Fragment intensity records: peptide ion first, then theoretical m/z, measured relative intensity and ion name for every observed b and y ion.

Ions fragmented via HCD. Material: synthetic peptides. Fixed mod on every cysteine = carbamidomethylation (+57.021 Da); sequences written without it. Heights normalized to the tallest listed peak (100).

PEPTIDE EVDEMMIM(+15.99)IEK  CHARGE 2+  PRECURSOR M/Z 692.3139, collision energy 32
mz=147.113, RelativeIntensity=47, ann=y1
mz=229.118, RelativeIntensity=28, ann=b2
mz=276.155, RelativeIntensity=33, ann=y2
mz=344.145, RelativeIntensity=18, ann=b3
mz=389.239, RelativeIntensity=44, ann=y3
mz=536.275, RelativeIntensity=85, ann=y4
mz=649.359, RelativeIntensity=84, ann=y5
mz=780.399, RelativeIntensity=100, ann=y6
mz=911.440, RelativeIntensity=65, ann=y7
mz=1040.483, RelativeIntensity=26, ann=y8
mz=1155.509, RelativeIntensity=67, ann=y9

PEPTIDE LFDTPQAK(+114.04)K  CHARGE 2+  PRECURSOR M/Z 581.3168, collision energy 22
mz=147.113, RelativeIntensity=8, ann=y1
mz=261.160, RelativeIntensity=39, ann=b2
mz=343.203, RelativeIntensity=5, ann=y5^2
mz=376.187, RelativeIntensity=25, ann=b3
mz=389.251, RelativeIntensity=4, ann=y2
mz=393.727, RelativeIntensity=5, ann=y6^2
mz=451.241, RelativeIntensity=10, ann=y7^2
mz=460.288, RelativeIntensity=7, ann=y3
mz=477.234, RelativeIntensity=38, ann=b4
mz=524.775, RelativeIntensity=27, ann=y8^2
mz=588.346, RelativeIntensity=4, ann=y4
mz=685.399, RelativeIntensity=98, ann=y5
mz=702.346, RelativeIntensity=2, ann=b6
mz=773.383, RelativeIntensity=1, ann=b7
mz=786.447, RelativeIntensity=29, ann=y6
mz=901.474, RelativeIntensity=100, ann=y7
mz=1015.521, RelativeIntensity=10, ann=b8
mz=1048.542, RelativeIntensity=8, ann=y8

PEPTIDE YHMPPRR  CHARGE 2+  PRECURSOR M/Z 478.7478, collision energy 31
mz=175.119, RelativeIntensity=41, ann=y1
mz=301.130, RelativeIntensity=100, ann=b2
mz=397.216, RelativeIntensity=38, ann=y6^2
mz=432.170, RelativeIntensity=60, ann=b3
mz=525.326, RelativeIntensity=63, ann=y4
mz=656.366, RelativeIntensity=36, ann=y5
mz=782.377, RelativeIntensity=18, ann=b6